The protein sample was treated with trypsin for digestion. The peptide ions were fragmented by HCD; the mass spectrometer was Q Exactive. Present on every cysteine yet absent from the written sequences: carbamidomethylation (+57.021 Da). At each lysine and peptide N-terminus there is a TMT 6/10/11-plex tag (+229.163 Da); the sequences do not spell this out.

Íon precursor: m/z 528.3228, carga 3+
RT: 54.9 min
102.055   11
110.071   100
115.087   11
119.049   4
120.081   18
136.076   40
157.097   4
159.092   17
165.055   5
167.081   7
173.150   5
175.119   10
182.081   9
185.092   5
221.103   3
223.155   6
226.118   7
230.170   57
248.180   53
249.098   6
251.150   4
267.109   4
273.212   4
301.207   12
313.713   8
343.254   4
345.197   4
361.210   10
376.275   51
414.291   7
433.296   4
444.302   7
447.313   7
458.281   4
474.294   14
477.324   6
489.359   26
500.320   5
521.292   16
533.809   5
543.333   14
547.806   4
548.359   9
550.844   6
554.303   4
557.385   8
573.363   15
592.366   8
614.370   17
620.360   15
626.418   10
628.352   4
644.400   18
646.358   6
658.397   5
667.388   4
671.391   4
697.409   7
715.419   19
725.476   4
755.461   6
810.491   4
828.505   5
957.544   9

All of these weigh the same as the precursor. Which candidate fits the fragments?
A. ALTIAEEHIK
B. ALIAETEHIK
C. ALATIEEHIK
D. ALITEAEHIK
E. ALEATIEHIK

E
Number of matched b and y ions: 10 for A, 10 for B, 10 for C, 10 for D and 13 for E.

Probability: 99%
Interpreted peaks: immonium E = 102.06, immonium H = 110.07, tag ion = 230.17, a1 = 273.21, b1 = 301.21, y3++ = 313.71, y1 = 376.28, b2 = 414.29, y2 = 489.36, b3 = 543.33, b8++ = 547.81, b4 = 614.37, y3 = 626.42, b5-H2O = 697.41, b5 = 715.42, y4 = 755.46, b6-H2O = 810.49, b6 = 828.51, b7 = 957.54